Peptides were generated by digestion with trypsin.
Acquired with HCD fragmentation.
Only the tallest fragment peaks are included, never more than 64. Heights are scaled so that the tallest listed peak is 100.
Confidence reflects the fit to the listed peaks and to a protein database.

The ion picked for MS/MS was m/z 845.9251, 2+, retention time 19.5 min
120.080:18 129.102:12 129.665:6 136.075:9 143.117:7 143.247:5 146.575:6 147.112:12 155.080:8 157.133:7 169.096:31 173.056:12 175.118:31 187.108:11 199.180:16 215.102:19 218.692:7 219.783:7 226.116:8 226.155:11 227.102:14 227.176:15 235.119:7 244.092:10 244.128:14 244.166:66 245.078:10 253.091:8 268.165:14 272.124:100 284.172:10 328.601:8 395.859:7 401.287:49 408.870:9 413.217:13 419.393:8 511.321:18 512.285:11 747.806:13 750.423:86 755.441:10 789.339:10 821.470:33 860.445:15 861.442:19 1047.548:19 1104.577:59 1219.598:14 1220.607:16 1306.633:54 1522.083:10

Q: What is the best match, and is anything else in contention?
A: GDVISDGPEAPHDILR - very high

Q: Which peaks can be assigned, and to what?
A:
272.124: b3
750.423: y6
1104.577: y10
1306.633: y12
401.287: y3
821.470: y7
175.118: y1
169.096: int. AP
215.102: int. DV
1047.548: y9
199.180: int. IL-CO
1220.607: y11 iso1
227.176: int. IL
227.102: int. PE
1219.598: y11
244.128: a3
173.056: b2
187.108: int. DV-CO
155.080: int. GP
253.091: int. HD
235.119: int. PH

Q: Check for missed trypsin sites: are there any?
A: None.

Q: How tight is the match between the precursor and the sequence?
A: The calculated m/z is 845.9234, so the error is +2.0 ppm.

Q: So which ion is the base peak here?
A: m/z 272.124 corresponds to b3, i.e. the first 3 residues (GDV), charge 1+.

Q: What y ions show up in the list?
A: y1, y3, y6, y7, y9, y10, y11 and y12.